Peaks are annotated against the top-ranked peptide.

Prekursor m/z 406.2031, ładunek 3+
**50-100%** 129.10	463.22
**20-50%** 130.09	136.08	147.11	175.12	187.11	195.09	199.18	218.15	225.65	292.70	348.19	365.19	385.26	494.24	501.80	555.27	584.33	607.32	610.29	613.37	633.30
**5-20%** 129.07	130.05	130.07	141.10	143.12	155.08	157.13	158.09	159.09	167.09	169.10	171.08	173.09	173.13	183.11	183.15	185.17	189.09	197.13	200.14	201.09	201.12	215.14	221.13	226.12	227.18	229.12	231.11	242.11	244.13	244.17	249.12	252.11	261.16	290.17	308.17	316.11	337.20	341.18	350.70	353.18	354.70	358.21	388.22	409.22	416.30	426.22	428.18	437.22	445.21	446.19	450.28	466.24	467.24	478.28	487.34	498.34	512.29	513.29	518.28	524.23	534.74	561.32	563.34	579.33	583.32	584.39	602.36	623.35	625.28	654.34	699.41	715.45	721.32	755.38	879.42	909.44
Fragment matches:
- y1-H2O, 129.10
- y4, 463.22
- y1, 147.11
- y3, 348.19
- b6, 607.32
- y5, 610.29
- b4, 365.19
- y1-NH3, 130.09
- y2, 261.16
- a2, 143.12
- b5, 478.28
- int(GHG), 252.11
- a6, 579.33
- a4, 337.20
- y2-NH3, 244.13
- y4-NH3, 446.19
- b3, 308.17
- y8, 909.44
- a5, 450.28
- y6-H2O, 721.32
- int(HGLE), 437.22
- y4-H2O, 445.21
Assignment: IGHGLEFDSNK
Confidence in the match: 99%
Other candidates: none
Mods: none
Formula: C53H81N15O18
Theoretical neutral mass: 1215.5884 Da
Error: -0.8 ppm
Bonds covered: 8 of 10
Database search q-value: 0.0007
Residues whose order the peaks leave open: I1-H3

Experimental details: Digest: trypsin. Peptides were fragmented with HCD and the spectra were recorded on Orbitrap Fusion.